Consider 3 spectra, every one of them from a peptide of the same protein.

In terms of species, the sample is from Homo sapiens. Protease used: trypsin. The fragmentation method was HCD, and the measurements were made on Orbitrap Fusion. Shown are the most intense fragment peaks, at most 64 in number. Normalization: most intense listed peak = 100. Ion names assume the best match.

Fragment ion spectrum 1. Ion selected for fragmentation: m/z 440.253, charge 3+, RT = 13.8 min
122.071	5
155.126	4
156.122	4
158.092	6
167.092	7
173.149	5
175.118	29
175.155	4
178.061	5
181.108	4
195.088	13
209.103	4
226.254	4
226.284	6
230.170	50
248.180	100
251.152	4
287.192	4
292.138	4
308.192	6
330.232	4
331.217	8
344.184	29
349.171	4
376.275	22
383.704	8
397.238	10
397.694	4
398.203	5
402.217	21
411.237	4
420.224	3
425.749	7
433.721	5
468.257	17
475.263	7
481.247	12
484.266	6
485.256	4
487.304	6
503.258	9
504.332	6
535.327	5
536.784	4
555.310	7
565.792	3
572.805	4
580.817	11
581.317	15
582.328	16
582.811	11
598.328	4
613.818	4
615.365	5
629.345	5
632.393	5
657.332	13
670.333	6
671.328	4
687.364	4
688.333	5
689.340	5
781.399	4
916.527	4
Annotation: 376.275 [y1 +K[TMT6plex]] | 504.332 [y2 +Q] | 632.393 [y3 +Q] | 251.152 [b2^2 +[TMT6plex]-DR] | 687.364 [b4 +AD] | 344.184 [b4^2] | 487.304 [y2-NH3] | 615.365 [y3-NH3] | 484.266 [b2-NH3] | 555.310 [b3-NH3] | 670.333 [b4-NH3] | 230.170 [intact tag]
Call: [TMT6plex]-DRADQQK[TMT6plex]
Match probability: 0.95

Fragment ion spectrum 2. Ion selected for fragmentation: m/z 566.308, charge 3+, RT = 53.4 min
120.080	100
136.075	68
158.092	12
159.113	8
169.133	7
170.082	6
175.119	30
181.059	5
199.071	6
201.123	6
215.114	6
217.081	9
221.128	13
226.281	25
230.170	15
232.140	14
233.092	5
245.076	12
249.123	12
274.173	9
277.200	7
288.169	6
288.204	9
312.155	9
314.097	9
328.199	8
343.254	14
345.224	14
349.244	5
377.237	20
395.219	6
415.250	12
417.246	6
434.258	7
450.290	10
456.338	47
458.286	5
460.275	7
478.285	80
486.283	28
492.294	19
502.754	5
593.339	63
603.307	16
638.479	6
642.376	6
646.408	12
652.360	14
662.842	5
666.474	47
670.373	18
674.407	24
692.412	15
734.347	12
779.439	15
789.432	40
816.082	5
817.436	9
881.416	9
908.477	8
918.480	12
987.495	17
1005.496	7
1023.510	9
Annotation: 175.119 [y1 +R] | 232.140 [y2 +G] | 345.224 [y3 +I] | 492.294 [y4 +F] | 593.339 [y5 +T] | 692.412 [y6 +V] | 779.439 [y7 +S] | 908.477 [y8 +E] | 1023.510 [y9 +D] | 377.237 [b1 +[TMT6plex]-F] | 478.285 [b2 +T] | 674.407 [b4 +PV] | 789.432 [b5 +D] | 918.480 [b6 +E] | 158.092 [y1-NH3] | 215.114 [y2-NH3] | 328.199 [y3-NH3] | 288.169 [y5-H2O^2] | 460.275 [b2-H2O] | 987.495 [b7-H2O] | 349.244 [a1] | 450.290 [a2] | 646.408 [a4] | 199.071 [int ES-H2O] | 201.123 [int VT] | 217.081 [int ES] | 221.128 [int TF-CO] | 245.076 [int DE] | 249.123 [int TF] | 312.155 [int PVD] | 120.080 [immonium F] | 230.170 [intact tag]
Call: [TMT6plex]-FTPVDESVTFIGR
Match probability: 0.99

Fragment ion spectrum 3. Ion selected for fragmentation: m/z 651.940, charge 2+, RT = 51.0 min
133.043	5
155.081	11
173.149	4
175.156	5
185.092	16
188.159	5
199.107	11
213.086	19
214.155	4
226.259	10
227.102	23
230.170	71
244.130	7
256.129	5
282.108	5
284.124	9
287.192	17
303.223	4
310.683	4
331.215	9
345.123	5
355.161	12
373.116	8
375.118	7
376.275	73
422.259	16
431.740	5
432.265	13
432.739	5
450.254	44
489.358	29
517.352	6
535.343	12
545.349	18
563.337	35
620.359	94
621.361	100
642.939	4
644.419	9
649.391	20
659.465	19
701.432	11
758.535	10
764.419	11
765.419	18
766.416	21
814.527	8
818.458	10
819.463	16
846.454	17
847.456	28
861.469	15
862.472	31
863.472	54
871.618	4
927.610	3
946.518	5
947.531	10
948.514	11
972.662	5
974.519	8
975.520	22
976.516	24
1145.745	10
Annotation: 376.275 [y1 +K[TMT6plex]] | 489.358 [y2 +I] | 659.465 [y4 +GI] | 758.535 [y5 +V] | 871.618 [y6 +L] | 972.662 [y7 +T] | 331.215 [b1 +[TMT6plex]-T] | 432.265 [b2 +T] | 545.349 [b3 +L] | 644.419 [b4 +V] | 701.432 [b5 +G] | 814.527 [b6 +I] | 927.610 [b7 +I] | 303.223 [a1] | 517.352 [a3] | 642.939 [p-H2O^2] | 230.170 [intact tag]
Call: [TMT6plex]-TTLVGIIK[TMT6plex]
Match probability: 0.99

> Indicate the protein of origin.
WASH complex subunit 5 (WASHC5, Q12768).

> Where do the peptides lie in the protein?
DRADQQK (44-50), TTLVGIIK (692-699), FTPVDESVTFIGR (811-823).

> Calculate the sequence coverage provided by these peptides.
In residues: 28 of 1159, or 2%.